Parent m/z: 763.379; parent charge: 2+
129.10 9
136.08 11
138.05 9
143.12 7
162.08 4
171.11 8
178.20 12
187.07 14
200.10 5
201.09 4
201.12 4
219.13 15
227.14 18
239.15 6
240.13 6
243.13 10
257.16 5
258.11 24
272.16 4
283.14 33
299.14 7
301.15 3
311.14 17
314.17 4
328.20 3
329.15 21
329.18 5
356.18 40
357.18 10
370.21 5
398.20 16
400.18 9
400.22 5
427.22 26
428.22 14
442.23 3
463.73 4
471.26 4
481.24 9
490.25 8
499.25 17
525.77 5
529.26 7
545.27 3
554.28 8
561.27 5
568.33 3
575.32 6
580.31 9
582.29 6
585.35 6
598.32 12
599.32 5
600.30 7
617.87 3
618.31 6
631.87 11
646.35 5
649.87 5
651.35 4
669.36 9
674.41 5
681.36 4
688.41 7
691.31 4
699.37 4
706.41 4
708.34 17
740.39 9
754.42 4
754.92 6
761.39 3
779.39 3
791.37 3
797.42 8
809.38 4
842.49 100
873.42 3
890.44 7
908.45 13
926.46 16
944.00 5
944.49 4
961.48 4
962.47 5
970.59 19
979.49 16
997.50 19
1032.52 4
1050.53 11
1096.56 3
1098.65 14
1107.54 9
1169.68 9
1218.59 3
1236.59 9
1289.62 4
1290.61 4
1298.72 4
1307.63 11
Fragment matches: 283.14: a2 | 258.11: int(AGE) | 329.15: int(AAGE) | 499.25: int(PSNVT) | 708.34: b6 | 311.14: b2 | 398.20: int(PSNV) | 979.49: b9 | 219.13: y2 | 908.45: b8 | 598.32: int(PSNVTV) | 1050.53: b10 | 136.08: immonium Y | 1307.63: b13 | 1107.54: b11 | 1236.59: b12 | 529.26: y6-H2O | 890.44: b8-H2O | 299.14: int(PSN) | 600.30: y7-H2O | 618.31: y7 | 962.47: b9-NH3 | 200.10: int(AAG) | 691.31: b6-NH3 | 699.37: y8-H2O | 201.12: y2-H2O | 1032.52: b10-H2O | 809.38: b7 | 272.16: y3-H2O | 961.48: b9-H2O | 1289.62: b13-H2O | 791.37: b7-H2O | 1218.59: b12-H2O | 301.15: int(SNV)
Likeliest peptide: FYPSNVTVAAGEAVT, probability 99%
Modifications: none
Calculated monoisotopic mass: 1524.7460 Da
Cleavages seen: 9 of 14
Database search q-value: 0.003
Taxon: Physcomitrium patens

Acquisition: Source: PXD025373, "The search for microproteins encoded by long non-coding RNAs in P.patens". Species of origin: Physcomitrium patens. Recorded for this sample: material: gametophore; extract: endogenous peptides. The peptides under study were measured in the absence of a protease digestion step. Fragmentation was carried out by HCD, with Q Exactive HF as the instrument.